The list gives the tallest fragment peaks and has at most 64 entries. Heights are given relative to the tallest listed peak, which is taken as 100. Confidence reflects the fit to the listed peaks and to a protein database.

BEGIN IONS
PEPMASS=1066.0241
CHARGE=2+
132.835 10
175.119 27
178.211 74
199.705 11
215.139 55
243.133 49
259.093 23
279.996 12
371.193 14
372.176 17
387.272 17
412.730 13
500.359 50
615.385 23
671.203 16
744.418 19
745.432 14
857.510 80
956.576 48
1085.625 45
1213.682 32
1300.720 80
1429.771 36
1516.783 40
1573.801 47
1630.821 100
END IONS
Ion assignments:
* 175.119 = y1 +R
* 387.272 = y3 +LV
* 500.359 = y4 +I
* 615.385 = y5 +D
* 744.418 = y6 +E
* 857.510 = y7 +L
* 956.576 = y8 +V
* 1085.625 = y9 +E
* 1213.682 = y10 +Q
* 1300.720 = y11 +S
* 1429.771 = y12 +E
* 1516.783 = y13 +S
* 1573.801 = y14 +G
* 1630.821 = y15 +G
* 243.133 = b2 +LE
* 372.176 = b3 +E
* 215.139 = a2
* 259.093 = internal-EE
Proposed sequence: LEEEGGSESQEVLEDILVR [0.99]
Elemental formula: C89H147N23O37; Precursor mass error: +0.4 ppm; Explained intensity: 83%; Cleavages seen: 16 of 18; Precursor neutral mass: 2130.034 Da; Stretches of unproven order: L1-E2, L17-V18

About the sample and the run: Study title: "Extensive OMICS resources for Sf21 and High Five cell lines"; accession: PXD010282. The study covers Spodoptera frugiperda and Trichoplusia ni. Conditions of this sample: strain: High Five; material: cells; extract: tryptic peptides, high pH reversed-phase prefractionated; method: MaxQuant Andromeda peak list, HCD FTMS. Digested with trypsin. The peak lists were processed by MaxQuant, which moves fragments of known charge to their 1+ m/z.